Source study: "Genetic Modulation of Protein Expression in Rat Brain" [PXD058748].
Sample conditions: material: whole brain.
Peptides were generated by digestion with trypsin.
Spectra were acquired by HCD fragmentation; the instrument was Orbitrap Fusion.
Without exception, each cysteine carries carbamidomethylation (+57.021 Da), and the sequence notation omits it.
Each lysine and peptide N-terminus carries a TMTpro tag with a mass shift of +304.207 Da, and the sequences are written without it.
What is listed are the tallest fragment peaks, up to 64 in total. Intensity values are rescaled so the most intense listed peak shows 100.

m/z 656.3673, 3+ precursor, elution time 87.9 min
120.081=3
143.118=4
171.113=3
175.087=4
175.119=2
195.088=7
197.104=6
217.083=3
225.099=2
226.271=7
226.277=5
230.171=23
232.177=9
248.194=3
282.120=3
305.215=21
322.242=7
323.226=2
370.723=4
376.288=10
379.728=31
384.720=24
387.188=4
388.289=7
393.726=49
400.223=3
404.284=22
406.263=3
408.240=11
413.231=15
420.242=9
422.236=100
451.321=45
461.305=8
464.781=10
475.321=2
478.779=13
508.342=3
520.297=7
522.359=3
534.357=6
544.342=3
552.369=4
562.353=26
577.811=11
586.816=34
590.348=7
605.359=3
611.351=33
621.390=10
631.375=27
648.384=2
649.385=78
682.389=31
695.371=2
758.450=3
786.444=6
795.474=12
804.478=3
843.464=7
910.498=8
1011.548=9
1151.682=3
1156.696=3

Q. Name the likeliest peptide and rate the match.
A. VGTSHGITDLACK (0.99)

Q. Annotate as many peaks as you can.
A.
ion	m/z
y1	451.321
y2	611.351
y3	682.389
y4	795.474
y5	910.498
y6	1011.548
b1	404.284
b2	461.305
b3	562.353
b4	649.385
b5	786.444
b5++	393.726
b6	843.464
b6++	422.236
b7++	478.779
b9++	586.816
b3-H2O	544.342
b4-H2O	631.375
b5-H2O++	384.720
b6-H2O++	413.231
b8-H2O++	520.297
b9-H2O++	577.811
a1	376.288
a3	534.357
a4	621.390
a5	758.450
internal-GI-CO	143.118
internal-GI	171.113
internal-HG	195.088
internal-SH-CO	197.104
internal-TD	217.083
internal-SH	225.099
internal-SHG	282.120
internal-GITD	387.188
intact tag	305.215

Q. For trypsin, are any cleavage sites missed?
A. No site was missed.

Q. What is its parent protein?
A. RCG21708, isoform CRA_a (Mettl27, A6J0G7), residues 16 to 28.